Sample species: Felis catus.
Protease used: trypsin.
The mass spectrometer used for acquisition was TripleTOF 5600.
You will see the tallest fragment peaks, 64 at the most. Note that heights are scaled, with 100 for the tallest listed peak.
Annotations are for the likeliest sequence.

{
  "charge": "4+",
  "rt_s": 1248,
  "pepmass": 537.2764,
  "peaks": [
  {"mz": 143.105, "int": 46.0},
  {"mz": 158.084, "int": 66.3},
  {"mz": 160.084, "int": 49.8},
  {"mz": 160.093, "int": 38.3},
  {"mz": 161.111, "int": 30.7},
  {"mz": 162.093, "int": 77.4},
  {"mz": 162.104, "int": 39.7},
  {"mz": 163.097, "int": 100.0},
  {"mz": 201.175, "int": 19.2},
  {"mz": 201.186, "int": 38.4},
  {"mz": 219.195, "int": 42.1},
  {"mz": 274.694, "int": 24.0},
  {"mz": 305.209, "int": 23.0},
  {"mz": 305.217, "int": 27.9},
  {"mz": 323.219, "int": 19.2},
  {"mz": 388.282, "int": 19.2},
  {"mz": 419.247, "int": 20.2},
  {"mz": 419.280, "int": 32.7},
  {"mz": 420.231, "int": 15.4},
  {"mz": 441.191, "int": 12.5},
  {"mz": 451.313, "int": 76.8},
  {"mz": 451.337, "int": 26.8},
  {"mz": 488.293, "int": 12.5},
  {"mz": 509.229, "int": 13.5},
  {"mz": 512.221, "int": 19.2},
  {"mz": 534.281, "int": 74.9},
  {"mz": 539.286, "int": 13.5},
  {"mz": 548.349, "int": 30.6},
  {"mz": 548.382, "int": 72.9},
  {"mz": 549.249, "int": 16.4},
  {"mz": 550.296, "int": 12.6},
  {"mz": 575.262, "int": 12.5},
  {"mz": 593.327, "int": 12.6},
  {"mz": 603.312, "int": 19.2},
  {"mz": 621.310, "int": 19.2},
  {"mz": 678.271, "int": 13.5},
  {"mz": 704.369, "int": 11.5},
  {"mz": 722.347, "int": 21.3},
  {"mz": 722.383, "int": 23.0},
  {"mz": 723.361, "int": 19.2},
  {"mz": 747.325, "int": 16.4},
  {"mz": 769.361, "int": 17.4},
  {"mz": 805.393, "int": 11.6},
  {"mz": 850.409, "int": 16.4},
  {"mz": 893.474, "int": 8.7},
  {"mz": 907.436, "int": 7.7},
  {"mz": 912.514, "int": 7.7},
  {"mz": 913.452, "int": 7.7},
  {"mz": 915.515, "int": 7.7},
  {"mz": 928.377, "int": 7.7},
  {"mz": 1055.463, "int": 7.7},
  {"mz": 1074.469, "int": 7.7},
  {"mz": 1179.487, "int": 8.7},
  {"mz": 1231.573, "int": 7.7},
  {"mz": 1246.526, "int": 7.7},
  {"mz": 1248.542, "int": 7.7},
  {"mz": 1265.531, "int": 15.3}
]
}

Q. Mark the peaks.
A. {"y1 +K(itraq8)": 451.313, "y2 +P": 548.382, "y2++": 274.694, "b1 +(itraq8)-N": 419.247, "b2 +D": 534.281, "b3 +S": 621.310, "b4 +T": 722.347, "b5 +Q": 850.409, "b6 +G": 907.436, "y11-NH3++": 704.369, "b3-H2O": 603.312, "b9-NH3": 1179.487, "b10-H2O": 1265.531, "a3": 593.327, "intact tag": 305.209}

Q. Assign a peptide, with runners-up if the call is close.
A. (itraq8)-NDSTQGSDSSLMAPK(itraq8) (99%)

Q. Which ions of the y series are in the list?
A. y1 and y2.

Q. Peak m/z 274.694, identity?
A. What appears at m/z 274.694 is y2++, namely the last 2 residues (PK), charge 2+.